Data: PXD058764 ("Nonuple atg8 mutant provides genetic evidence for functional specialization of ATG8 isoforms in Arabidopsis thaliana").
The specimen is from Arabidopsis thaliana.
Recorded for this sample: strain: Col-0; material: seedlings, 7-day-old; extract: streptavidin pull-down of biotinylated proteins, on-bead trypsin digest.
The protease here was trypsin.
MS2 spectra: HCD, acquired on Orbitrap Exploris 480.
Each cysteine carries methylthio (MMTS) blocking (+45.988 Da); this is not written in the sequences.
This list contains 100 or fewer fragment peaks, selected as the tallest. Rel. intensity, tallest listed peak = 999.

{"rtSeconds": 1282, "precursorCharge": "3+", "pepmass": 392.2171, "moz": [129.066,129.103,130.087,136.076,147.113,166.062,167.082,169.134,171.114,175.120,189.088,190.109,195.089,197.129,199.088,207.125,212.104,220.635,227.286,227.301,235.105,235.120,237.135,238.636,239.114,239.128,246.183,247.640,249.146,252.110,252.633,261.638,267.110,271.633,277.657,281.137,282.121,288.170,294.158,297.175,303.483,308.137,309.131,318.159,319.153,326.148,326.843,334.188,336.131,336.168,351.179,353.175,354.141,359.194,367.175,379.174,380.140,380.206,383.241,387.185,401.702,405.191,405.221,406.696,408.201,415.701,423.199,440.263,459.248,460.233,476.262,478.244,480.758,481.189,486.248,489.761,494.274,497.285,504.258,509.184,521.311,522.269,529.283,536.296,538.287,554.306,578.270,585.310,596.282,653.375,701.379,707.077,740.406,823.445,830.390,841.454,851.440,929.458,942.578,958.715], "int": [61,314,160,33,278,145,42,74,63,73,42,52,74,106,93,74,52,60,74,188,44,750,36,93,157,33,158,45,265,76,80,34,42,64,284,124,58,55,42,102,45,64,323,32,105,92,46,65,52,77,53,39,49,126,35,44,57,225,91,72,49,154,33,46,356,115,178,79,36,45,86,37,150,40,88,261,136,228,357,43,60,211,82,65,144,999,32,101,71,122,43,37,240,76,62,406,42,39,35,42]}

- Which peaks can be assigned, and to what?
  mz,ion
147.11,y1 +K
246.18,y2 +V
383.24,y3 +H
440.26,y4 +G
220.64,y4++
497.29,y5 +G
249.15,y5++
554.31,y6 +G
277.66,y6++
653.38,y7 +V
740.41,y8 +S
841.45,y9 +T
489.76,y10++ +H
326.84,y10+++
538.29,y11++ +P
359.19,y11+++
197.13,b2 +VP
334.19,b3 +H
522.27,b5 +TS
261.64,b5++
929.46,b10
129.10,y1-H2O
130.09,y1-NH3
823.45,y9-H2O
480.76,y10-H2O++
529.28,y11-H2O++
504.26,b5-H2O
252.63,b5-H2O++
169.13,a2
494.27,a5
189.09,internal TS
195.09,internal GH
207.13,internal PH-CO
235.12,internal PH
237.14,internal HV
239.11,internal HT
252.11,internal GGH
294.16,internal GHV
308.14,internal HTS-H2O
309.13,internal GGGH
318.16,internal PHT-H2O
326.15,internal HTS
336.17,internal PHT
351.18,internal GGHV
423.20,internal PHTS

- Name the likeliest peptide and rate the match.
  1) VPHTSVGGGHVK, almost certain